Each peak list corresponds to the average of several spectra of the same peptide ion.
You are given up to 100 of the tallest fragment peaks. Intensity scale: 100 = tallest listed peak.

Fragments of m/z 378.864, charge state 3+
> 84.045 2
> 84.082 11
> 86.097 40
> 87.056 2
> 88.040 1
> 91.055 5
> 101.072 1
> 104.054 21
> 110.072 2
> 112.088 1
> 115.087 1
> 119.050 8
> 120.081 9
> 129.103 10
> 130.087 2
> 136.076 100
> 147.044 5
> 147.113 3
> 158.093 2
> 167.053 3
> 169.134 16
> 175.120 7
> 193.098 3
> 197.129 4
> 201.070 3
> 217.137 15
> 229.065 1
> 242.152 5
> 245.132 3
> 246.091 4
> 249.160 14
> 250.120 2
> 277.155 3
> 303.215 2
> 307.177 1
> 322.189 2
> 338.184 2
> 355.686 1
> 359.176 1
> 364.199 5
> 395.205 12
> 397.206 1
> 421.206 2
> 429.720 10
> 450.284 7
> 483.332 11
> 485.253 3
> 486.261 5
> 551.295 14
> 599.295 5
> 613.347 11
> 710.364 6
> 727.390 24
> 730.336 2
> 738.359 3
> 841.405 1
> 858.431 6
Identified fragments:
84.082 immonium K-17
86.097 immonium L/I
87.056 immonium N
104.054 immonium M
112.088 immonium R-17
120.081 immonium F
129.103 y1-18
130.087 y1-17
136.076 immonium Y
147.113 y1
217.137 int(LM-28)
245.132 int(LM)
246.091 int(MN)
249.160 a2
277.155 b2
303.215 y2
307.177 y4^2
355.686 y5-17^2
359.176 int(LMN)
364.199 y5^2
421.206 y6-17^2
429.720 y6^2
450.284 y3
486.261 y7^2
613.347 y4
710.364 y5-17
727.390 y5
841.405 y6-17
858.431 y6
Putative IDs:
* YLMNYFRK (confident, 99%)
Formula: C54H79N13O12S; Bond coverage: 7 of 7; Protein: GTPase Der (der, P0A6P5)

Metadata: In terms of species, the sample is from Escherichia coli. Note that fragmentation was by HCD.